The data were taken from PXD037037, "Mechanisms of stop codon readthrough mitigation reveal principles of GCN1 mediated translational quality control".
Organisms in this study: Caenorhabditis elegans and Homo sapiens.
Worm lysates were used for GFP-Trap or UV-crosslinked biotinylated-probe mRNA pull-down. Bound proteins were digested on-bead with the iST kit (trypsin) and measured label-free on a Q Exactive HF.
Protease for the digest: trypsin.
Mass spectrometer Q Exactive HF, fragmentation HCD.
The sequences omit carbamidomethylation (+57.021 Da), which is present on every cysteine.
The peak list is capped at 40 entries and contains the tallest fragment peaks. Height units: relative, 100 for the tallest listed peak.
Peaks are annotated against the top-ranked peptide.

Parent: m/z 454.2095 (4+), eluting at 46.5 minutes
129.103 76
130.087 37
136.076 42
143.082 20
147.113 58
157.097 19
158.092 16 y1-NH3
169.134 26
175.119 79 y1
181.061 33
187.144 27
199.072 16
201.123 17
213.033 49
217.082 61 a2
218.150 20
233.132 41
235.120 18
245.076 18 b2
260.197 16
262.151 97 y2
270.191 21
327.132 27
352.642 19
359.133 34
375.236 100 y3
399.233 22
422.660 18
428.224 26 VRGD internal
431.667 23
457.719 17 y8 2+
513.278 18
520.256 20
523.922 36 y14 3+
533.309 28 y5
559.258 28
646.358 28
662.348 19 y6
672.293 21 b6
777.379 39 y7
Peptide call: DEVRGDMPHDEGTLSR (almost certain)
Mods: none | Elemental formula: C72H116N24O29S | Theoretical neutral mass: 1812.8061 Da | Precursor error: +1.6 ppm | Intensity explained: 42% | Backbone bonds with an ion: 9 of 15 | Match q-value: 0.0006 | Source protein: Calponin-like protein OV9M (clik-1, Q23050) | Residues: 271-286 | Observed mass: 1812.809 Da